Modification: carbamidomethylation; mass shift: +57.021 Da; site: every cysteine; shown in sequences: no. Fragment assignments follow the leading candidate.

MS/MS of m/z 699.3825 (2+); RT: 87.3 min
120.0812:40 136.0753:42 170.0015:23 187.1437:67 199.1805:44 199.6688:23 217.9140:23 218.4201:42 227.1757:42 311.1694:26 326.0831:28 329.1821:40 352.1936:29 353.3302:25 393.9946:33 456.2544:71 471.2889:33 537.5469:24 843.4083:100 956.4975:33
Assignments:
843.4083  y8
456.2544  y4
187.1437  a2
199.1805  int(LL-CO)
227.1757  int(LL)
329.1821  b3
956.4975  y9
311.1694  b3-H2O
Candidate: LTNLLGMAQPPSR - 0.90
Precursor error: +0.6 ppm
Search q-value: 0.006
Source protein: Eukaryotic translation initiation factor 3 subunit A (tif32, Q4WJQ1)
Position in protein: 379-391
Neutral mass: 1396.750 Da
Order taken from the database: L1-N3, G6-Q9, P10-R13

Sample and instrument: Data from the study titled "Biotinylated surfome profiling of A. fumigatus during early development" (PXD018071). Source organism: Aspergillus fumigatus CEA10. Conditions of this sample: strain: CEA10; extract: SDS buffer extract. Digestion enzyme: trypsin. MS used: Q Exactive HF.